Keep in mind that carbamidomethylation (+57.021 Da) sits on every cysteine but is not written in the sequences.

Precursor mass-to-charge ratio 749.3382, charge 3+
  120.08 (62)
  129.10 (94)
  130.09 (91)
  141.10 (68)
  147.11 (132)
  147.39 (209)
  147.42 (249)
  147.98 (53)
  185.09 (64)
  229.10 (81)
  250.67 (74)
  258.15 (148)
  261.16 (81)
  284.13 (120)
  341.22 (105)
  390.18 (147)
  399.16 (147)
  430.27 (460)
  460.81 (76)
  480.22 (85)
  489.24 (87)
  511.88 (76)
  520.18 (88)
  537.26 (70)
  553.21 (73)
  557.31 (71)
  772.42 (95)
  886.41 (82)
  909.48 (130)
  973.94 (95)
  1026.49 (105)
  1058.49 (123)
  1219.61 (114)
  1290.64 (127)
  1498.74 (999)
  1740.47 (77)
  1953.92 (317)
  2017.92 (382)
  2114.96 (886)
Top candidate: MPADDAM(+15.99)AHAYFHDLNPSVK
Confidence: 0.98
Other candidates: n/a
Formula: C98H144N26O31S2; Calculated monoisotopic mass: 2244.9932 Da; Precursor error: -0.2 ppm; Cleavages seen: 10 of 19; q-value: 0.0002; Order taken from the database: D4-M7, A8-H9, Y11-F12, D14-N16, P17-V19
Annotated peaks: 147.11 is y1 +K; 430.27 is y4 +PSV; 772.42 is y7 +DLN; 909.48 is y8 +H; 1219.61 is y10 +YF; 1290.64 is y11 +A; 1498.74 is y13 +AH; 973.94 is y17^2; 2017.92 is y18 +A; 2114.96 is y19 +P; 229.10 is b2 +MP; 129.10 is y1-H2O; 130.09 is y1-NH3; 185.09 is PS internal; 284.13 is PAD internal; 480.22 is HDLN internal; 120.08 is imm(F)

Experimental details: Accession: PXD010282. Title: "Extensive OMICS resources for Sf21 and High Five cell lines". Species in the dataset: Spodoptera frugiperda and Trichoplusia ni. Sample details: strain: High Five; material: cells; extract: tryptic peptides, high pH reversed-phase prefractionated; method: MaxQuant Andromeda peak list, HCD FTMS. Proteolytic enzyme: trypsin. Fragments with a clear isotope pattern were recalculated as singly charged ions.